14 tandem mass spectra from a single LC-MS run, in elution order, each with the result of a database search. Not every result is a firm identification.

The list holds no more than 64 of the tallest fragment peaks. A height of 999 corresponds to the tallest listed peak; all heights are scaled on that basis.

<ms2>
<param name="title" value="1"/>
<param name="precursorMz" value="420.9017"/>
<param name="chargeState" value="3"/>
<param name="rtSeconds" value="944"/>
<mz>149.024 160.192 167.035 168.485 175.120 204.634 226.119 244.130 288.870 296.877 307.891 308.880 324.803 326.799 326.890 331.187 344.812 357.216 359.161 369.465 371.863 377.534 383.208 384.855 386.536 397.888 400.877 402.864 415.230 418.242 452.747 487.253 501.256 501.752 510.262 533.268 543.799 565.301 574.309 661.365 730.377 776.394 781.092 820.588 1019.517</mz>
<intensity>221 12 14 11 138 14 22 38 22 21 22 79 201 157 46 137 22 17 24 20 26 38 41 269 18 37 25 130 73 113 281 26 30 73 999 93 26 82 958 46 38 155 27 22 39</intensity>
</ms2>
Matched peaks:
y1 +R 175.120
y6 661.365
y6^2+ 331.187
y7 +D 776.394
y10 +GVS 1019.517
y10^2+ 510.262
y11^2+ +K 574.309
y11^3+ 383.208
b10^2+ 487.253
b11^2+ +I 543.799
y10-18^2+ 501.256
y10-17^2+ 501.752
y11-18^2+ 565.301
p-17^3+ 415.230
GVS-18 internal 226.119
GVS internal 244.130
GVSD internal 359.161
Sequence: LKGVSDSQASIR
Assignment confidence: good
Error: -0.1 ppm
Bond coverage: 6 of 11
Cleavage: one end was not made by the enzyme

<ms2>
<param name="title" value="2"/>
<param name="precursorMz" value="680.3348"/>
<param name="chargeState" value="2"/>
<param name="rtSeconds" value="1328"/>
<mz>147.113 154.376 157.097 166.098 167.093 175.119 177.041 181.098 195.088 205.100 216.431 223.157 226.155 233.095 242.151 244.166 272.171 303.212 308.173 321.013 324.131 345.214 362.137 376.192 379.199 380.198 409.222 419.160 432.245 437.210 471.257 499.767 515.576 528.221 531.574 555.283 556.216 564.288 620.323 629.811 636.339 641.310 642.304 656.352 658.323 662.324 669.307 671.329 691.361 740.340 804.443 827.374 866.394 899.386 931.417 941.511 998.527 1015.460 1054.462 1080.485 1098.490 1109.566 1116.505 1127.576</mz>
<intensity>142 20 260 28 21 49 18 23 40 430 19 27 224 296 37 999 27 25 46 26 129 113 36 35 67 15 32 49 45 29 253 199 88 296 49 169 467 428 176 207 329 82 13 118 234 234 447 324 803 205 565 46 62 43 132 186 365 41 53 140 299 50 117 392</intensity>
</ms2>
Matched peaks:
y1 +K 147.113
y2 +P 244.166
y3 +T 345.214
y4 +S 432.245
y6 +ST 620.323
y7 +A 691.361
y8 +I 804.443
y9 +H 941.511
y9^2+ 471.257
y10 +G 998.527
y10^2+ 499.767
y11 +E 1127.576
y11^2+ 564.288
y12^2+ +M 629.811
b2 +TM 233.095
b3 +E 362.137
b4 +G 419.160
b5 +H 556.216
b6 +I 669.307
b7 +A 740.340
b8 +S 827.374
b10 +TS 1015.460
b11 +T 1116.505
y2-18 226.155
y11-18 1109.566
y11-18^2+ 555.283
b11-18 1098.490
a2 205.100
a5 528.221
a6 641.310
p-18^2+ 671.329
GH-28 internal 167.093
GH internal 195.088
GHI internal 308.173
EGH internal 324.131
HIAS internal 409.222
Sequence: TMEGHIASTSTPK
Assignment confidence: fair

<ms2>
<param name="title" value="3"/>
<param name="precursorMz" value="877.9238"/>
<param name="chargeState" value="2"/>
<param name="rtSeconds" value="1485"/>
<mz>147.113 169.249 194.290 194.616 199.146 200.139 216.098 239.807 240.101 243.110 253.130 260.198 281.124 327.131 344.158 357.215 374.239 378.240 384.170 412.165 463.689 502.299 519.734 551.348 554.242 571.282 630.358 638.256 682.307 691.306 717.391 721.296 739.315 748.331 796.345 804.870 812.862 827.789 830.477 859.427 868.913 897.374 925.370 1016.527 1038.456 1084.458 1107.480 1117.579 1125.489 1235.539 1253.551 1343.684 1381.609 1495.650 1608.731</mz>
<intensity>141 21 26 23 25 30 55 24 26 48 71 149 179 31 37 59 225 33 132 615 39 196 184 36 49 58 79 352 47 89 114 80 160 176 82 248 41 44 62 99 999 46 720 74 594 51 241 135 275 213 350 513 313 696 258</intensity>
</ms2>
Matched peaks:
y1 +K 147.113
y2 +I 260.198
y3 +N 374.239
y4 +Q 502.299
y5 +Q 630.358
y6 +S 717.391
y7 +L 830.477
y9 +GE 1016.527
y10 +T 1117.579
y12 +PE 1343.684
b2 +HE[Methyl] 281.124
b3 +M 412.165
b5 +PE 638.256
b6 +T 739.315
b8 +GE 925.370
b9 +L 1038.456
b9^2+ 519.734
b10 +S 1125.489
b11 +Q 1253.551
b12 +Q 1381.609
b12^2+ 691.306
b13 +N 1495.650
b13^2+ 748.331
b14 +I 1608.731
b14^2+ 804.870
y3-17 357.215
b6-18 721.296
b10-18 1107.480
b10-18^2+ 554.242
b11-18 1235.539
b12-18^2+ 682.307
a2 253.130
a3 384.170
a8 897.374
p-18^2+ 868.913
SQ internal 216.098
QN internal 243.110
SQQ internal 344.158
Sequence: HE[Methyl]MPETGELSQQNIK
Assignment confidence: good
Error: +1.5 ppm
Bond coverage: 11 of 14

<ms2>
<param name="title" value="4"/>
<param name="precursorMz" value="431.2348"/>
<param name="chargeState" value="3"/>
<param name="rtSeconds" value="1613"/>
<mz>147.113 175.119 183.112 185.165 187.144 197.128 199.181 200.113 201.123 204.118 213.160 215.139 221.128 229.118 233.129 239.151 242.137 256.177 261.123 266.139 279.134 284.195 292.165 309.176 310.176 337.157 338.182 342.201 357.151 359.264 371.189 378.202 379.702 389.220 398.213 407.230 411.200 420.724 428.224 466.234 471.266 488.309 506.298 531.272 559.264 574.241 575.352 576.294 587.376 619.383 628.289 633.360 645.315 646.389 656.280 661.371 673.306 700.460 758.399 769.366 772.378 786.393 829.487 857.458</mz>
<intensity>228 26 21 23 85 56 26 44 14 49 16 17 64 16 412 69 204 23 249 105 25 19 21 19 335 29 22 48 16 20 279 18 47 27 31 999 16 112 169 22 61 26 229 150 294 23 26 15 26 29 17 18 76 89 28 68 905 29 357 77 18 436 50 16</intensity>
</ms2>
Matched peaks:
y1 +K 147.113
y2 +Y 310.176
y3 +P 407.230
y3^2+ 204.118
y4 +V 506.298
y5 +L 619.383
b2 +VR 256.177
b4 +DG 428.224
b5 +M 559.264
b6 +N 673.306
b6^2+ 337.157
b7 +L 786.393
y2-18 292.165
y3-18 389.220
b2-17 239.151
b4-17 411.200
b6-17 656.280
b7-17 769.366
a5 531.272
a6 645.315
a7 758.399
LV-28 internal 185.165
VP internal 197.128
LV internal 213.160
PY-28 internal 233.129
PY internal 261.123
Sequence: VRDGMNLVPYK
Assignment confidence: firm
Error: +5.5 ppm
Bond coverage: 8 of 10
Cleavage: one end was not made by the enzyme

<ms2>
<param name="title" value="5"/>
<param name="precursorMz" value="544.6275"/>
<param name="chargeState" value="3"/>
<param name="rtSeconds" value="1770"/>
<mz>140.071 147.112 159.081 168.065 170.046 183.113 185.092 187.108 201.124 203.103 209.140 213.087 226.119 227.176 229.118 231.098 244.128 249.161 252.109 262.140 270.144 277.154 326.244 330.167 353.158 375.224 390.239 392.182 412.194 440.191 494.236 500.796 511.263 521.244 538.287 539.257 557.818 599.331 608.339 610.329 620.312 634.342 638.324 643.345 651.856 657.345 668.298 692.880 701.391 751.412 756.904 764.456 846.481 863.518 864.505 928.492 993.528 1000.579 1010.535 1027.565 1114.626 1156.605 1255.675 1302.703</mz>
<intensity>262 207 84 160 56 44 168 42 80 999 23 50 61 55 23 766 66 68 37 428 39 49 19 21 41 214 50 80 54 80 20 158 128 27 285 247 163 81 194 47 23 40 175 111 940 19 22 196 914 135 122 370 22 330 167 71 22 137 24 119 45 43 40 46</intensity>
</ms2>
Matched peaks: no ion series assigned
Sequence: no reliable match

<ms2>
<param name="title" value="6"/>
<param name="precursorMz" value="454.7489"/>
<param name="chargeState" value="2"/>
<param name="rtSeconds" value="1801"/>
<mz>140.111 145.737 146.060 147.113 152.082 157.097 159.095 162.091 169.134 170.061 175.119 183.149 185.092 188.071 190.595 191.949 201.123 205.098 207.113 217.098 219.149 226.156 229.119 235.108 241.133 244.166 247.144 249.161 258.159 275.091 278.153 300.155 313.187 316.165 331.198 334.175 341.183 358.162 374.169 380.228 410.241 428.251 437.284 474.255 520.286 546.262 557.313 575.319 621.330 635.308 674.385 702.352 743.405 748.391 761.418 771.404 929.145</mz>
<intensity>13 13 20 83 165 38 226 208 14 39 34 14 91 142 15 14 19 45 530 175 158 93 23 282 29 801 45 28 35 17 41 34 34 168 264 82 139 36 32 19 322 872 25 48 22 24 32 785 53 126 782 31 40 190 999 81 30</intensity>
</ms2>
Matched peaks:
y1 +K 147.113
y2 +P 244.166
y3 +S 331.198
y4 +P 428.251
y5 +F 575.319
y6 +V 674.385
y7 +S 761.418
b2 +FS 235.108
b3 +V 334.175
y2-18 226.156
y3-18 313.187
y4-18 410.241
y5-18 557.313
y7-18 743.405
b2-18 217.098
b3-18 316.165
a2 207.113
PS-28 internal 157.097
PS internal 185.092
VF-28 internal 219.149
VF internal 247.144
Sequence: FSVFPSPK
Assignment confidence: firm
Error: +3.2 ppm
Bond coverage: 7 of 7
Cleavage: one end was not made by the enzyme

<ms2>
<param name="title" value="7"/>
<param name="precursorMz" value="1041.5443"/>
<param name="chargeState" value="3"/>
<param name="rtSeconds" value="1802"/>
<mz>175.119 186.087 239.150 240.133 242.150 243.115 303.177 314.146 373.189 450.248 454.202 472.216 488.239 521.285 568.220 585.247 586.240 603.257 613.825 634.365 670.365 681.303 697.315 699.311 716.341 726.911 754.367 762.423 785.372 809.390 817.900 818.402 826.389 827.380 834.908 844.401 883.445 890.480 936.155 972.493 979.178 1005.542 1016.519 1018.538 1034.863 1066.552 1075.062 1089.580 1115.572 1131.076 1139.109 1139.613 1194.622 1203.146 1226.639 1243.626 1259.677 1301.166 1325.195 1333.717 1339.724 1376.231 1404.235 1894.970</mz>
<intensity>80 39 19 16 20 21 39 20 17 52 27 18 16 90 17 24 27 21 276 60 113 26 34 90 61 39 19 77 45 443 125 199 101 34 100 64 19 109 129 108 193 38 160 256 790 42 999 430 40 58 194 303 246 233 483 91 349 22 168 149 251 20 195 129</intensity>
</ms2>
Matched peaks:
y1 +R 175.119
y2 +Q 303.177
y3 +F 450.248
y4 +A 521.285
y5 +I 634.365
y6 +Q 762.423
y7 +Q 890.480
y8 +Q 1018.538
y9 +A 1089.580
y10 +H 1226.639
y10^2+ 613.825
y11 +L 1339.724
y11^2+ 670.365
y12^2+ +L 726.911
y18^2+ 1075.062
y19^2+ +K 1139.109
y20^2+ +Q 1203.146
y21^2+ +L 1259.677
y22^2+ +M 1325.195
y24^2+ +GT 1404.235
y25^3+ +Q 979.178
b2 +AN 186.087
b3 +Q 314.146
b5 +GT 472.216
b6 +M 603.257
b7 +L 716.341
b8 +Q 844.401
b9 +K 972.493
b14^2+ 785.372
b15^2+ +V 834.908
b17 +LL 1894.970
b18^2+ +H 1016.519
y18-17^2+ 1066.552
y20-17^2+ 1194.622
b5-18 454.202
b6-18 585.247
b7-17 699.311
b8-18 826.389
b8-17 827.380
p-18^3+ 1034.863
LQ internal 242.150
MLQ internal 373.189
PEQENV internal 697.315
y19^2+ iso1 1139.613
Sequence: ANQGTMLQKPEQENVLLHAQQQIAFQR selected as M+2
Assignment confidence: firm
Bond coverage: 20 of 26

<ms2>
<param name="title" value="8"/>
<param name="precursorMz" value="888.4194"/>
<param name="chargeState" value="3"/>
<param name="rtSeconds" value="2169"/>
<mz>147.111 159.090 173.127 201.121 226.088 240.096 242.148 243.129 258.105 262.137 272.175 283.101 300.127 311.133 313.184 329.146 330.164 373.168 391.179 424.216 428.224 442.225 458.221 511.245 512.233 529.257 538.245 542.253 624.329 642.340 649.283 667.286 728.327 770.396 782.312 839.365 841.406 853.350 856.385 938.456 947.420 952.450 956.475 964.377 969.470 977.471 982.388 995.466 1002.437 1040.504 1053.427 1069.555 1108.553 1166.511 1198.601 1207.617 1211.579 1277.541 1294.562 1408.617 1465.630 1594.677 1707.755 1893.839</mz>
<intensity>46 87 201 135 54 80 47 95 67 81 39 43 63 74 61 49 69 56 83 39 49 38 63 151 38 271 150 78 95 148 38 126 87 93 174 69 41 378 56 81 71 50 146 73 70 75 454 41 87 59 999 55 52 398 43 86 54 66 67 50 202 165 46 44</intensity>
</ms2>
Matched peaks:
y1 +K 147.111
y2 +D 262.137
y3 +E 391.179
y4 +F 538.245
y5 +E 667.286
y6 +D 782.312
y7 +A 853.350
y8 +E 982.388
y9 +A 1053.427
y10 +L 1166.511
y11 +Q 1294.562
y12 +N 1408.617
y13 +G 1465.630
y14 +E 1594.677
y15 +L 1707.755
y16 +W 1893.839
y16^2+ 947.420
b2 +SI 201.121
b3 +E 330.164
b4 +Q 458.221
b5 +A 529.257
b6 +I 642.340
b7 +Q 770.396
b8 +W 956.475
b9 +L 1069.555
b10 +E 1198.601
y3-18 373.168
y8-18 964.377
y11-17 1277.541
y17-18^2+ 1002.437
b5-18 511.245
b5-17 512.233
b6-18 624.329
b8-18 938.456
a2 173.127
EQ-18 internal 240.096
IQ internal 242.148
EQ internal 258.105
GNQ internal 300.127
QAI internal 313.184
IQW internal 428.224
IEQA internal 442.225
Imm-W 159.090
Sequence: SIEQAIQWLEGNQLAEADEFEDK
Assignment confidence: firm
Error: -1.3 ppm
Bond coverage: 21 of 22
Cleavage: one end was not made by the enzyme

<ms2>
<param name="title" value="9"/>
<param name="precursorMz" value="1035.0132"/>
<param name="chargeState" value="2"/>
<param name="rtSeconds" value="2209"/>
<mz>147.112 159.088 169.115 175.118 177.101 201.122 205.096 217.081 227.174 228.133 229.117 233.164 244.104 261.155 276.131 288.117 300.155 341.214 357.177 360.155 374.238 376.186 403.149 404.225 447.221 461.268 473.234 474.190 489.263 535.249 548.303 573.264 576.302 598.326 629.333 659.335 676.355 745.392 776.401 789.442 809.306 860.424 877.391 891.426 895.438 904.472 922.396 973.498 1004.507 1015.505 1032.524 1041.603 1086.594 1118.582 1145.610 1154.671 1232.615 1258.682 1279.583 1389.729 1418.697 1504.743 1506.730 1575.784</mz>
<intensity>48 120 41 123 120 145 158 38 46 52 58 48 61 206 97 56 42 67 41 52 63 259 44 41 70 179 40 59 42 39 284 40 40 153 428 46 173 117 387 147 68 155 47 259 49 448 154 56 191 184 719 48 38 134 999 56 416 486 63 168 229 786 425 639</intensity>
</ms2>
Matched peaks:
y1 +K 147.112
y2 +N 261.155
y3 +L 374.238
y4 +S 461.268
y5 +S 548.303
y6 +Q 676.355
y7 +L 789.442
y8 +D 904.472
y9 +Q 1032.524
y10 +L 1145.610
y11 +L 1258.682
y12 +M 1389.729
y13 +D 1504.743
y14 +A 1575.784
b2 +GF 205.096
b3 +A 276.131
b8 809.306
b9 +L 922.396
y6-17 659.335
y9-17 1015.505
b5-18 474.190
a2 177.101
SL internal 201.122
SE internal 217.081
LL internal 227.174
LN internal 228.133
DL internal 229.117
ASE internal 288.117
LQD internal 357.177
DML internal 360.155
Sequence: GFASEADMLLQDLQSSLNK selected as M+2
Assignment confidence: firm
Bond coverage: 16 of 18

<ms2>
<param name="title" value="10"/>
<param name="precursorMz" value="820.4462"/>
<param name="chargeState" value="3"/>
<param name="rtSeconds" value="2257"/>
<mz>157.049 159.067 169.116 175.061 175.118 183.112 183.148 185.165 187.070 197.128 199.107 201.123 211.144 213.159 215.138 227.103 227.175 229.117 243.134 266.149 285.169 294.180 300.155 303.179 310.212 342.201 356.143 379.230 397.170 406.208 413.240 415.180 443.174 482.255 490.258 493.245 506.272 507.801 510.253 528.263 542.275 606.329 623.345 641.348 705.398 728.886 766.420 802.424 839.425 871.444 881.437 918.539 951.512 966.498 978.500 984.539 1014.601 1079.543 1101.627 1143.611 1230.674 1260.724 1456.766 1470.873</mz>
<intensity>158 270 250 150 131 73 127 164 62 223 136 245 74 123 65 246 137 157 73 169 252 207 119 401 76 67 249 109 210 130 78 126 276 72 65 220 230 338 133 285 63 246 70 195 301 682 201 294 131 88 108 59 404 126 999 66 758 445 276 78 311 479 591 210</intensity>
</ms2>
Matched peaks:
y4 406.208
y5 +S 493.245
y6 +L 606.329
y7 +V 705.398
y10 +PVI 1014.601
y10^2+ 507.801
y11 +S 1101.627
y12 +E 1230.674
y14 +PE 1456.766
y14^2+ 728.886
y15^2+ +F 802.424
b2 +EV 229.117
b3 +A 300.155
b4 +D 415.180
b5 +L 528.263
b6 +I 641.348
b4-18 397.170
b5-18 510.253
b6-18 623.345
b9-18 984.539
a2 201.123
VI-28 internal 185.165
AD internal 187.070
PV internal 197.128
PE-28 internal 199.107
VI internal 213.159
LT internal 215.138
PE internal 227.103
LI internal 227.175
PVI internal 310.212
DLI internal 342.201
PEE internal 356.143
ADLI internal 413.240
PEES internal 443.174
Sequence: EVADLILTFPEESPVIVLSAMGK selected as M+1
Assignment confidence: firm
Bond coverage: 14 of 22

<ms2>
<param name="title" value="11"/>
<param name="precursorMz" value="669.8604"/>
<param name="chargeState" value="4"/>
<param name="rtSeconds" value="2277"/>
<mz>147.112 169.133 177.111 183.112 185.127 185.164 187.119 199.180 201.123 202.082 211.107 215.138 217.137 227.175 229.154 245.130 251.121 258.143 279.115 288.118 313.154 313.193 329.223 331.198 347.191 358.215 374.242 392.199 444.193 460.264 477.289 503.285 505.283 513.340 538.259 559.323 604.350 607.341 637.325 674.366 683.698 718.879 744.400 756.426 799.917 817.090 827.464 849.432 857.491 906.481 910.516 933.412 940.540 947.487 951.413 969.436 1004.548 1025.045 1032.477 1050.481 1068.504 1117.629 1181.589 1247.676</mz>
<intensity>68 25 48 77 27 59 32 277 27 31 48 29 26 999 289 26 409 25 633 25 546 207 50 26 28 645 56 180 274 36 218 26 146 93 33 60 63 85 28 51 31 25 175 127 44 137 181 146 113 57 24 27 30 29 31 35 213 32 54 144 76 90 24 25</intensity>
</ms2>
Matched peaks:
y1 +K 147.112
y3 +AE 347.191
y5 +FL 607.341
y6 +H 744.400
y7 +L 857.491
y8 +F 1004.548
y9 +L 1117.629
y9^2+ 559.323
y11^2+ +TE 674.366
y15^2+ 906.481
y2-18 258.143
y16-17^2+ 947.487
b2-17 211.107
Sequence: INSEALHVITYSTELFLHFLAEK selected as M+1
Assignment confidence: good
Bond coverage: 9 of 22

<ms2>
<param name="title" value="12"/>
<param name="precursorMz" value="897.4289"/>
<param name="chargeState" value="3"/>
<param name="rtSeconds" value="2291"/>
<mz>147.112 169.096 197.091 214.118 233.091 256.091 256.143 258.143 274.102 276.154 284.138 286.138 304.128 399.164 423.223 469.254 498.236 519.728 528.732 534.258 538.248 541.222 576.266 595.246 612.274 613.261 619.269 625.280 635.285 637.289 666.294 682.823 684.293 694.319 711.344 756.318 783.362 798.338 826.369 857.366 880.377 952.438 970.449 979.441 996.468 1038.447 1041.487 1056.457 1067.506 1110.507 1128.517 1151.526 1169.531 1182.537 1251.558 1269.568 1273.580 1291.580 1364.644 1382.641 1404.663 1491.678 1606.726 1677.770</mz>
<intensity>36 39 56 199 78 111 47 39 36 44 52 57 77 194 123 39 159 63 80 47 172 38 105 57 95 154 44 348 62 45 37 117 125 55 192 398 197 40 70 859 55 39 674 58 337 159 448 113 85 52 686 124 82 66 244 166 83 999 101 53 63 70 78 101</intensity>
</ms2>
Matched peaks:
y1 +K 147.112
y2 +E 276.154
y3 +F 423.223
y4 +D 538.248
y5 +S 625.280
y6 +M 756.318
y7 +T 857.366
y8 +I 970.449
y9 +A 1041.487
y10 +S 1128.517
y11 +Y 1291.580
y12 +L 1404.663
y14 +DS 1606.726
y15 +A 1677.770
b2 +VN 214.118
y2-18 258.143
y8-18 952.438
y10-18 1110.507
y11-18 1273.580
y11-18^2+ 637.289
y12-17^2+ 694.319
b2-17 197.091
ADS-18 internal 256.091
ADS internal 274.102
VDA internal 286.138
Sequence: VNPW[Oxidation]DVDAVADSLYSAITMSDFEK selected as M+1
Assignment confidence: fair
Competing matches: VNP[Oxidation]WDVDAVADSLYSAITMSDFEK selected as M+1, speculative
These differ only in where the modification sits.

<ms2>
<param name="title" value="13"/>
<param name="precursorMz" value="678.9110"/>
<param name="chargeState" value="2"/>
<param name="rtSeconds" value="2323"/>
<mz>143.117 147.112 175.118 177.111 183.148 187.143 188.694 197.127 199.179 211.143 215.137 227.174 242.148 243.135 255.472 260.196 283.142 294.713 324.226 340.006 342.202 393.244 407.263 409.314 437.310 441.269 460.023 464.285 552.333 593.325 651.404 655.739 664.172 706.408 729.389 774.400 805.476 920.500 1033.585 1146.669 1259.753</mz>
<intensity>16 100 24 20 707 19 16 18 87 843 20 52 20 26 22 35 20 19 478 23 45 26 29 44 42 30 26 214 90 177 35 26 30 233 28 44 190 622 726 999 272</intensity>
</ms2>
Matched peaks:
y1 +K 147.112
y2 +L 260.196
y3 +F 407.263
y4 +G 464.285
y5 +E 593.325
y6 +L 706.408
y7 +V 805.476
y8 +D 920.500
y9 +L 1033.585
y10 +L 1146.669
y11 +L 1259.753
b2 +PL 211.143
b3 +L 324.226
b4 +L 437.310
b5 +D 552.333
b6 +V 651.404
a2 183.148
a4 409.314
LL-28 internal 199.179
LL internal 227.174
LLD internal 342.202
LLDV internal 441.269
Sequence: PLLLDVLEGFLK
Assignment confidence: firm
Error: +0.7 ppm
Bond coverage: 11 of 11
Cleavage: one end was not made by the enzyme

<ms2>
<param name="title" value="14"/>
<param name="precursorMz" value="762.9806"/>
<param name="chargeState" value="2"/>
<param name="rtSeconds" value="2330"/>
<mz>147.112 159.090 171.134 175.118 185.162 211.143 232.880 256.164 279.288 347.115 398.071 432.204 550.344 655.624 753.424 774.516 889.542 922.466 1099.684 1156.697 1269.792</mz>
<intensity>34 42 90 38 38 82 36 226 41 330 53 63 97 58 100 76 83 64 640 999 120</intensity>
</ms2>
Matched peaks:
y1 +R 175.118
y6 774.516
y7 +D 889.542
y9 +PL 1099.684
y9^2+ 550.344
y10 +G 1156.697
y11 +L 1269.792
b3 +VGV 256.164
PL internal 211.143
Sequence: VGVLGPLDFILILR
Assignment confidence: good
Error: +1.8 ppm
Bond coverage: 6 of 13
Cleavage: one end was not made by the enzyme

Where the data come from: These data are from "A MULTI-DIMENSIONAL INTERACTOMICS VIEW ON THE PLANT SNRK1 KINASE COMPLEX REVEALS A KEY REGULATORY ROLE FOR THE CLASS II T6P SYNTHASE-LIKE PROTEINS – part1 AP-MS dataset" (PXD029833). Sample from Arabidopsis thaliana. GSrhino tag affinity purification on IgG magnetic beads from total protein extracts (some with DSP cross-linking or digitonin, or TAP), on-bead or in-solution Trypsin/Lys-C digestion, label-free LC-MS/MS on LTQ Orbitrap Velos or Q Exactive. Proteins were digested with trypsin.